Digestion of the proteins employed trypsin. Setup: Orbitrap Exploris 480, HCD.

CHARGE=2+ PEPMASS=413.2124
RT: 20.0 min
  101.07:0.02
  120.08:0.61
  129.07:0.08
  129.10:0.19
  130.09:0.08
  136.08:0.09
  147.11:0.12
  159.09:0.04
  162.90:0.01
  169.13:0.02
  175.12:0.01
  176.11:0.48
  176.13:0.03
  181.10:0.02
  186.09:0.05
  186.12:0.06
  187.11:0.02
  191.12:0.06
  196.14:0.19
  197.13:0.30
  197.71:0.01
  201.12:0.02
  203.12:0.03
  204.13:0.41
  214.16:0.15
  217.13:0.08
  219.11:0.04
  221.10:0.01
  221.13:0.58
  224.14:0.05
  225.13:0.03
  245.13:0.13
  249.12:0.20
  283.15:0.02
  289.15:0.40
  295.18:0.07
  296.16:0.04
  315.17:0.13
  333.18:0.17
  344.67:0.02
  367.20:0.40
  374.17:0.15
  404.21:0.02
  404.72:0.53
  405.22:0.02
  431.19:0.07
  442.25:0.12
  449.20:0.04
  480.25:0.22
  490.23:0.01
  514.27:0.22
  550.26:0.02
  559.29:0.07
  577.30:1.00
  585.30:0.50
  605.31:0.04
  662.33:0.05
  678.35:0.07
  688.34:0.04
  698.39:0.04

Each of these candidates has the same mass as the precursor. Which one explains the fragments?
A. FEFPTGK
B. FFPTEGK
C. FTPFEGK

C: FTPFEGK. b and y ions matched to peaks: 3 for A, 4 for B and 8 for C.

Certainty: 99%
Annotation: [(120.08, "immonium F"), (129.10, "y1-H2O"), (130.09, "y1-NH3"), (147.11, "y1"), (186.12, "y2-H2O"), (187.11, "y2-NH3"), (204.13, "y2"), (217.13, "internal PF-CO"), (221.13, "a2"), (245.13, "internal PF"), (249.12, "b2"), (289.15, "y5++"), (315.17, "y3-H2O"), (333.18, "y3"), (374.17, "internal PFE"), (404.21, "parent-H2O++"), (431.19, "internal PFEG"), (480.25, "y4"), (559.29, "y5-H2O"), (577.30, "y5"), (678.35, "y6")]
Probably mixed in: QIAFYGK [z=2] - y3 367.20, y4 514.27, y5 585.30, y6 698.39